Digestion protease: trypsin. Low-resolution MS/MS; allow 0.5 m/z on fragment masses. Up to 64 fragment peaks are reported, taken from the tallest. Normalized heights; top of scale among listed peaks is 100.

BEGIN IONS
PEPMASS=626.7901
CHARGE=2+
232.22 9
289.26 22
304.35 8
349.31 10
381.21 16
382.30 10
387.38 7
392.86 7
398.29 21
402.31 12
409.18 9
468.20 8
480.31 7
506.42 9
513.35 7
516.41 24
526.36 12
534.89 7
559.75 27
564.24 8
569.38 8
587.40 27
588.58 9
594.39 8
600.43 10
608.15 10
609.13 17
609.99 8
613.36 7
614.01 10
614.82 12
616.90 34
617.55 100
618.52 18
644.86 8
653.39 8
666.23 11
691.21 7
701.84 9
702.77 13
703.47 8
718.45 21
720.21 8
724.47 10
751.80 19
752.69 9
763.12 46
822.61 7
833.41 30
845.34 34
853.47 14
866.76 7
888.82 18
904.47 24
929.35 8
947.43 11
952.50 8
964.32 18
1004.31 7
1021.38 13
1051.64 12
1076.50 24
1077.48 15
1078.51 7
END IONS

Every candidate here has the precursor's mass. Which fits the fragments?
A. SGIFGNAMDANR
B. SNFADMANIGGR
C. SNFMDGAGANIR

B: SNFADMANIGGR.

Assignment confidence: very high
Explained peaks:
mz,ion
232.22,y2
289.26,y3
349.31,b3
402.31,y4
516.41,y5
526.36,y10++
569.38,y6-H2O
587.40,y6
588.58,y6 13C
617.55,precursor-H2O++
666.23,b6
718.45,y7
833.41,y8
904.47,y9
947.43,b9-NH3
1021.38,b10
1051.64,y10
1078.51,b11